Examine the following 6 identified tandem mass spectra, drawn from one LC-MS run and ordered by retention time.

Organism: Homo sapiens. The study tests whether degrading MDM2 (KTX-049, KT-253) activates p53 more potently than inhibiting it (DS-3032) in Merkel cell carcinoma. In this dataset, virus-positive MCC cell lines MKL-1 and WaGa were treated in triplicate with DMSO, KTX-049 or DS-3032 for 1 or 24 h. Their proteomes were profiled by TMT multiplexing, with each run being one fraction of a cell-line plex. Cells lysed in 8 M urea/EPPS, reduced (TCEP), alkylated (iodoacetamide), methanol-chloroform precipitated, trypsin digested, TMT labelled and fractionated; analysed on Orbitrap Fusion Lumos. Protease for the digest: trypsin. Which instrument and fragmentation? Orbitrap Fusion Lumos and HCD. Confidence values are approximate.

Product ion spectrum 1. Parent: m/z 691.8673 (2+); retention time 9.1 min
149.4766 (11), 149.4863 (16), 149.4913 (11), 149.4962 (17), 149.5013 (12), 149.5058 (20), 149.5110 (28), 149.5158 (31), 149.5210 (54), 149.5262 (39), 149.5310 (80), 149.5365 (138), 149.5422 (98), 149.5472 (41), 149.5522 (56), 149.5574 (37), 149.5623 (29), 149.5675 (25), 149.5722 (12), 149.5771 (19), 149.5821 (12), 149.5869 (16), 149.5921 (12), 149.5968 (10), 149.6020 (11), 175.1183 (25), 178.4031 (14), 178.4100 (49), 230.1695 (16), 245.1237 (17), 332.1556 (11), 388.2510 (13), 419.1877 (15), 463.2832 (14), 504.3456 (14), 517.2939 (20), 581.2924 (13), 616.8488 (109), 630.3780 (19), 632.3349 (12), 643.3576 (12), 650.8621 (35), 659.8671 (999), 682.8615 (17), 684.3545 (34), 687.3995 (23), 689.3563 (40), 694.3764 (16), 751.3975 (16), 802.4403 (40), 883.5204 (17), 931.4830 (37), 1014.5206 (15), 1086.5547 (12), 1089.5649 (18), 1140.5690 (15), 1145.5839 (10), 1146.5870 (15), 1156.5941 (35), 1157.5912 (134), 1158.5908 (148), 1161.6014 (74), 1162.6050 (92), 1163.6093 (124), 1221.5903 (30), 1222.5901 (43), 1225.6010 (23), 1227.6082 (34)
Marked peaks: y1 +R at 175.1183, y6 at 632.3349, y7 +G at 689.3563, y8 +I at 802.4403, y9 +E at 931.4830, b2 +(tmtpro)-M(ox)E at 581.2924, b3 +I at 694.3764, b4 +G at 751.3975, y2-17 at 245.1237, y3-17 at 332.1556, y4-17 at 419.1877, b2-64 at 517.2939, b3-64 at 630.3780, b4-64 at 687.3995, b6-64 at 883.5204, precursor-64^2+ at 659.8671, precursor-18^2+ at 682.8615
Possible identities:
1. (tmtpro)-M(ox)EIGPVSSSR - 90%
Precursor error: +0.3 ppm; Backbone bonds with an ion: 5 of 9; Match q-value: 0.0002

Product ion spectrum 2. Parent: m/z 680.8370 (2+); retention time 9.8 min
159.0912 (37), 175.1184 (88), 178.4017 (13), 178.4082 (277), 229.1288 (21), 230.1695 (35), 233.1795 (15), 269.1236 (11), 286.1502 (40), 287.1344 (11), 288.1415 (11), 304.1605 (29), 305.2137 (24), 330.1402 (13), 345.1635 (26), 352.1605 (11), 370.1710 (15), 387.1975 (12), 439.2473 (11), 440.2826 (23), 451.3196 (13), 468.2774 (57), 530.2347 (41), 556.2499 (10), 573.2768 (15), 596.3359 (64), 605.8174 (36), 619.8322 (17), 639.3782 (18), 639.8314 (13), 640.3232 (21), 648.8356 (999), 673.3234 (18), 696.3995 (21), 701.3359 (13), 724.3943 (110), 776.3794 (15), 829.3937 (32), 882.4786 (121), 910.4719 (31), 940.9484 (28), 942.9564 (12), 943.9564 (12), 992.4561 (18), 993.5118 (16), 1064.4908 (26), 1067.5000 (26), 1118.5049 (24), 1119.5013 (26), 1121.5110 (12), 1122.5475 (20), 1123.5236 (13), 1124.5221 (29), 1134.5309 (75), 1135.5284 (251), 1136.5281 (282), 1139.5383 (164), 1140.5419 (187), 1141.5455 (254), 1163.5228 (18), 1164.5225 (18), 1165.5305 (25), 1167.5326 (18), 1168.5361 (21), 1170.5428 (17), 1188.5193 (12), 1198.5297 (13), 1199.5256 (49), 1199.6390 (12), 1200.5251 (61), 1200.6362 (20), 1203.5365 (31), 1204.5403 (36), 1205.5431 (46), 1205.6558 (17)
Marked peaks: y1 +R at 175.1184, y2 +E at 304.1605, b1 +(tmtpro)-Y at 468.2774, b2 +Q at 596.3359, b3 +Q at 724.3943, b4 +W at 910.4719, y2-18 at 286.1502, y2-17 at 287.1344, y3-64 at 387.1975, y4-64 at 573.2768, y5-64 at 701.3359, y6-64 at 829.3937, b5-64 at 993.5118, b6-64 at 1122.5475, b6-18 at 1168.5361, a1 at 440.2826, a3 at 696.3995, a4 at 882.4786, precursor-64^2+ at 648.8356, imm. W at 159.0912, intact tag at 305.2137
Possible identities:
1. (tmtpro)-YQQWM(ox)ER - 90%
Precursor error: +2.1 ppm; Backbone bonds with an ion: 6 of 6; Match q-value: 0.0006

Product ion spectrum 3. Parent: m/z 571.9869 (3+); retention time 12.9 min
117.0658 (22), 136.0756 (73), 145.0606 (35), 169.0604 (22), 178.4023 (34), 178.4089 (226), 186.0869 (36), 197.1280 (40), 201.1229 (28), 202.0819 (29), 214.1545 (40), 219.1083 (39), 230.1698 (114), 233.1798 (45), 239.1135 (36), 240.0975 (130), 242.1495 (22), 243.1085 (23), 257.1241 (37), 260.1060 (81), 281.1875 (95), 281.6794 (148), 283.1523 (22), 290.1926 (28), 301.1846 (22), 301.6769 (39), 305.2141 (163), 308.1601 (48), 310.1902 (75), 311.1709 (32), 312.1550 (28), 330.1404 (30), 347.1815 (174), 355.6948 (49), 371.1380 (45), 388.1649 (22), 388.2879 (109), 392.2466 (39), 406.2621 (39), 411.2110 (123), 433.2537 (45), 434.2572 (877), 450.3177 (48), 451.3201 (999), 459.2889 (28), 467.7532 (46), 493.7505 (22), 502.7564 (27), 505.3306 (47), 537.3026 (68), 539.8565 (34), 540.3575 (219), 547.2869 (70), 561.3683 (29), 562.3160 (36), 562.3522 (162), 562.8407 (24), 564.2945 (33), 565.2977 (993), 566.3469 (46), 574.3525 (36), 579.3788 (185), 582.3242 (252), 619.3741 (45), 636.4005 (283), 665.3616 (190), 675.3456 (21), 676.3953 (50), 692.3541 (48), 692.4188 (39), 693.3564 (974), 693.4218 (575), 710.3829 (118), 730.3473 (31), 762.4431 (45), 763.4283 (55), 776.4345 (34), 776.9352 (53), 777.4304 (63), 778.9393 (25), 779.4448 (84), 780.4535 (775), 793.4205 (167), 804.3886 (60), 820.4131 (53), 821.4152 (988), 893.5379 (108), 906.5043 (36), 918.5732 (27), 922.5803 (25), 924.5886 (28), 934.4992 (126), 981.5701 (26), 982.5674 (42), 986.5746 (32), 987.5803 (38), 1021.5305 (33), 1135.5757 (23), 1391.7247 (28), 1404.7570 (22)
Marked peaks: y1 +K(tmtpro) at 451.3201, y2 +Q at 579.3788, y2^2+ at 290.1926, y3 +G at 636.4005, y4 +G at 693.4218, y5 +S at 780.4535, y6 +L at 893.5379, b1 +(tmtpro)-E at 434.2572, b2 +M at 565.2977, b3 +Q at 693.3564, b4 +Q at 821.4152, b5 +L at 934.4992, b6 +S at 1021.5305, b8 +GG at 1135.5757, y2-18 at 561.3683, y2-17 at 562.3522, y2-17^2+ at 281.6794, y3-17 at 619.3741, y3-17^2+ at 310.1902, y4-17 at 676.3953, y5-18 at 762.4431, y5-17 at 763.4283, b2-18 at 547.2869, b3-18 at 675.3456, b4-17 at 804.3886, a1 at 406.2621, a2 at 537.3026, a3 at 665.3616, a4 at 793.4205, a5 at 906.5043, int SG-28 at 117.0658, int SG at 145.0606, int GQ at 186.0869, int LS at 201.1229, int SGG at 202.0819, int QL-28 at 214.1545, int QL at 242.1495, int GGQ at 243.1085, int QQ at 257.1241, int MQ at 260.1060, int SGGQ at 330.1404, int MQQ at 388.1649, intact tag at 305.2141
Possible identities:
1. (tmtpro)-EMQQLSGGQK(tmtpro) - 99%
Precursor error: +0.7 ppm; Backbone bonds with an ion: 9 of 9; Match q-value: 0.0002

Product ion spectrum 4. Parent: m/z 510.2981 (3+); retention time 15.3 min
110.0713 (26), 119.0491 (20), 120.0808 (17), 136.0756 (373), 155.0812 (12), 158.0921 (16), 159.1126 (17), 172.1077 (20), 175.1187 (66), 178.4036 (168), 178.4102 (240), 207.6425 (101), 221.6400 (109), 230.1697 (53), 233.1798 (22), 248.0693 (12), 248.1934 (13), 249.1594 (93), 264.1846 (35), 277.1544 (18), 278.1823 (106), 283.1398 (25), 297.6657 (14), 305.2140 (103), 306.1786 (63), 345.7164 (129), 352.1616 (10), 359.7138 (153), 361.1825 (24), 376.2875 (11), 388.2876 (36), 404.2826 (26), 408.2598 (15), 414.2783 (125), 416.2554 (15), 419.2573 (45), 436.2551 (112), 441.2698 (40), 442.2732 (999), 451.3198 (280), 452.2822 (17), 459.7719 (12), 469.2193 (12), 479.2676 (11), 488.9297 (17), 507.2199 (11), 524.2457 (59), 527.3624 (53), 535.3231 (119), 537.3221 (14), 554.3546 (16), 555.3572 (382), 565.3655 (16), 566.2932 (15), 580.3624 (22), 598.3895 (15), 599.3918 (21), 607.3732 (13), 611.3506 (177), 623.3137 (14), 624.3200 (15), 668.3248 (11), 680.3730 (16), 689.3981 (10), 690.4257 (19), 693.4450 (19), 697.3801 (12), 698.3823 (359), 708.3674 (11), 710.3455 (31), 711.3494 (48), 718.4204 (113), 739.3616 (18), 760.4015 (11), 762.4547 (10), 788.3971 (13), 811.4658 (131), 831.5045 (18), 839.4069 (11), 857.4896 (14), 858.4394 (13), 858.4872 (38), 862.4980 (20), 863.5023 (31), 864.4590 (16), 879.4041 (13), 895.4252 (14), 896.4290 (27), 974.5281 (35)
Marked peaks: y1 +K(tmtpro) at 451.3198, y2 +C(cam) at 611.3506, y2^2+ at 306.1786, y3 +S at 698.3823, y4 +L at 811.4658, y5 +Y at 974.5281, b1 +(tmtpro)-H at 442.2732, b1^2+ at 221.6400, b2 +I at 555.3572, b2^2+ at 278.1823, b3 +Y at 718.4204, b3^2+ at 359.7138, b4 +L at 831.5045, b4^2+ at 416.2554, b5^2+ +S at 459.7719, y2-17^2+ at 297.6657, y3-18 at 680.3730, a1 at 414.2783, a2 at 527.3624, a3 at 690.4257, int SC(cam) at 248.0693, int IY-28 at 249.1594, int IY at 277.1544, imm. H at 110.0713, imm. Y at 136.0756, intact tag at 305.2140
Possible identities:
1. (tmtpro)-HIYLSC(cam)K(tmtpro) - 99%
Precursor error: -0.3 ppm; Backbone bonds with an ion: 6 of 6; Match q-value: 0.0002

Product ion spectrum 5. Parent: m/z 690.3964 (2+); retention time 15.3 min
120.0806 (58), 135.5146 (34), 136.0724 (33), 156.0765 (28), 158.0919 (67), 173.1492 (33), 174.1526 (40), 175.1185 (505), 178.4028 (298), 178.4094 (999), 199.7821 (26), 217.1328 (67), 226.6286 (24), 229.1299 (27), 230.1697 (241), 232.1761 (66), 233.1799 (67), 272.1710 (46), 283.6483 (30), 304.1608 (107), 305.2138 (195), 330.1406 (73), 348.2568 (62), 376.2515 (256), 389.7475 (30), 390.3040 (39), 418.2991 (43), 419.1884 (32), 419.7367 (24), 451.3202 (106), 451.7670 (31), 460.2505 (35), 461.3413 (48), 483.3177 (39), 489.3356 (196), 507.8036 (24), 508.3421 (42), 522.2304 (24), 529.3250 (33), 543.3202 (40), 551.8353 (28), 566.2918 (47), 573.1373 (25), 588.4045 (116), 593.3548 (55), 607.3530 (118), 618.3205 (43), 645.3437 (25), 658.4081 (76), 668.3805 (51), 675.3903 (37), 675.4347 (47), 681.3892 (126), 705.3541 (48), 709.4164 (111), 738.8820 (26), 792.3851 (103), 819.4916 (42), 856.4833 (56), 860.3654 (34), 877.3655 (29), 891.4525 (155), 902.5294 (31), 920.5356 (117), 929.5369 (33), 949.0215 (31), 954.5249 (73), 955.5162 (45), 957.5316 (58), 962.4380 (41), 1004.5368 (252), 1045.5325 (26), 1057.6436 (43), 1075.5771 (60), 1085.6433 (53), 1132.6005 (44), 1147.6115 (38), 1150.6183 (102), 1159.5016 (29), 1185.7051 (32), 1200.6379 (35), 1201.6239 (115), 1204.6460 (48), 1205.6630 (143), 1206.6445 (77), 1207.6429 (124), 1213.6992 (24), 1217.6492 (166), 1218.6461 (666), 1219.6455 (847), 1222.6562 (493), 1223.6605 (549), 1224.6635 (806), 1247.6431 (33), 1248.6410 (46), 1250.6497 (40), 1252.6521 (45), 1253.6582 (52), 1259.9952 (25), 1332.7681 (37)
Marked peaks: y1 +R at 175.1185, y4 +LGD at 460.2505, y6 +GT at 618.3205, y7 +S at 705.3541, y8 +S at 792.3851, y9 +V at 891.4525, y10 +I at 1004.5368, b1 +(tmtpro)-A at 376.2515, b2 +I at 489.3356, b3 +V at 588.4045, b4 +S at 675.4347, b6 +SG at 819.4916, b7 +T at 920.5356, b10 +LGD at 1205.6630, y1-17 at 158.0919, y3-17 at 330.1406, b7-18 at 902.5294, a1 at 348.2568, a2 at 461.3413, precursor-18^2+ at 681.3892, intact tag at 305.2138
Possible identities:
1. (tmtpro)-AIVSSGTLGDR - 99%
Precursor error: +3.0 ppm; Backbone bonds with an ion: 8 of 10; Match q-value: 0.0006

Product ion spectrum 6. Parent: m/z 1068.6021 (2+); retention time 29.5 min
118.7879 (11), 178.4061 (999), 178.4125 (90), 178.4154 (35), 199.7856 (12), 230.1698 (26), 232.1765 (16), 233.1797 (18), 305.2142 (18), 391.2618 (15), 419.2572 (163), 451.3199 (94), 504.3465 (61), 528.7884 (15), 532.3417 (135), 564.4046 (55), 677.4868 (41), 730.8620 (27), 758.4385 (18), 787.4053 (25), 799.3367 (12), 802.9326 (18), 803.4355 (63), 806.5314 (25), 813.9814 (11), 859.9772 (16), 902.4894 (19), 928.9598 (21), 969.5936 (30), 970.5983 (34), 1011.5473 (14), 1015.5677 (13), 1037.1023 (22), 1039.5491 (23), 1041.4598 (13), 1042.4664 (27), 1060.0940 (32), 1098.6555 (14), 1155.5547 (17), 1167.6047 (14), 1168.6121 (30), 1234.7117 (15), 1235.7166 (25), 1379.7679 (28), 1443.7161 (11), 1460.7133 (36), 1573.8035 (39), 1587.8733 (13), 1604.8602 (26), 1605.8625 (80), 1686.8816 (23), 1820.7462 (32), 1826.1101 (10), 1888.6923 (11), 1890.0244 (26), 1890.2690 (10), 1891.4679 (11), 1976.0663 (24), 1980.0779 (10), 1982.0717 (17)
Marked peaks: y1 +K(tmtpro) at 451.3199, y2 +L at 564.4046, y3 +L at 677.4868, y4 +E at 806.5314, y5 +Y at 969.5936, y7 +HQ at 1234.7117, y11 at 1604.8602, y11^2+ at 802.9326, b1 +(tmtpro)-N at 419.2572, b2 +I at 532.3417, b4 +PE at 758.4385, b6 +GS at 902.4894, b7 +H at 1039.5491, b8 +Q at 1167.6047, a1 at 391.2618, a2 at 504.3465, a7 at 1011.5473, precursor-17^2+ at 1060.0940, intact tag at 305.2142, y5 iso1 at 970.5983
Possible identities:
1. (tmtpro)-NIPEGSHQYELLK(tmtpro) - 99%
Precursor error: +1.1 ppm; Backbone bonds with an ion: 10 of 12; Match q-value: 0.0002